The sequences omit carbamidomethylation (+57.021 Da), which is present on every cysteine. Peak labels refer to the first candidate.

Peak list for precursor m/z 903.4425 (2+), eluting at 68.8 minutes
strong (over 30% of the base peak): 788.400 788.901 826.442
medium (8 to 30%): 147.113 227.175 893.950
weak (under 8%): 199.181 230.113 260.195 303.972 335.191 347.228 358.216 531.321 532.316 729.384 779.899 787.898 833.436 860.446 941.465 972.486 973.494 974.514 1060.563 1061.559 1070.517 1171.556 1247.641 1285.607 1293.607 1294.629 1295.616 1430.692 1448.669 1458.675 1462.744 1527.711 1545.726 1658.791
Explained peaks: {"a2": 199.181, "b2": 227.175, "b3": 358.216, "y7": 729.384, "y8": 826.442, "y9": 941.465, "y10": 1070.517, "y11": 1171.556, "y12": 1285.607, "y13": 1448.669}
Ranking:
#1 LLMYNTEDPPGSEALR, 99%
Modifications: none | Mass error: +2.2 ppm | Backbone bonds with an ion: 8 of 15 | From protein: Paraoxonase (PON3, Q1JQD3) | Protein positions: 290-305 | Observed mass: 1804.870 Da

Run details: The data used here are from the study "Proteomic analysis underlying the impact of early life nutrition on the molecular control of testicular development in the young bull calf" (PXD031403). Biological source: Bos taurus. Proteins were proteolysed with trypsin. Data were collected with HCD fragmentation on Q Exactive.